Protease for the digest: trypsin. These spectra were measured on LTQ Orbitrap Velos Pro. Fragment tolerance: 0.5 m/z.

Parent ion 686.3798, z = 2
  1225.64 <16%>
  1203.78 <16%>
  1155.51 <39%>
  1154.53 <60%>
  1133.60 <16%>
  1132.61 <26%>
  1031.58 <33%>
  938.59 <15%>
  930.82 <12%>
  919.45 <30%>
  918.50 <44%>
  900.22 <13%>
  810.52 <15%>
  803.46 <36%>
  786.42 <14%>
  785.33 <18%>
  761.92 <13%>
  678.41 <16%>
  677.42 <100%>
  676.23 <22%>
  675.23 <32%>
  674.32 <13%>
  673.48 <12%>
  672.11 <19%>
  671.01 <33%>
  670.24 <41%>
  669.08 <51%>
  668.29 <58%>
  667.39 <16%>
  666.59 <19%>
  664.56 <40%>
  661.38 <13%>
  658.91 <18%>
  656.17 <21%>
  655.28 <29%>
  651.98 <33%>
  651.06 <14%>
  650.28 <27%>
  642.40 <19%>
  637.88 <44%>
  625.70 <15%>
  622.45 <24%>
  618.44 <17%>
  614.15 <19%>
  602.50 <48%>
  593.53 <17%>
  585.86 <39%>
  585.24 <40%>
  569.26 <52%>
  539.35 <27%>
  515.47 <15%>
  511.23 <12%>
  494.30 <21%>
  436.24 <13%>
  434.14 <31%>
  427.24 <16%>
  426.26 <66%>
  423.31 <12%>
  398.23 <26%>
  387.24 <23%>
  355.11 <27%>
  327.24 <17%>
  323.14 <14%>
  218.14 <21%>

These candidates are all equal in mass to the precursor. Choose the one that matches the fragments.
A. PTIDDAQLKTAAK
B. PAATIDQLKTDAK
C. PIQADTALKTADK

B, namely PAATIDQLKTDAK.

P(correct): 99%
Annotation: y2 218.14, b4-H2O 323.14, a5 426.26, y4 434.14, b5-H2O 436.24, b6 569.26, y11 2+ 602.50, y12 2+ 637.88, y6 675.23, precursor-H2O 2+ 677.42, y7 803.46, b8 810.52, y8 918.50, y8 isotope 919.45, b9 938.59, y9 1031.58, y10 1132.61, y10 isotope 1133.60, b11 1154.53, b11 isotope 1155.51, y11 1203.78, b12 1225.64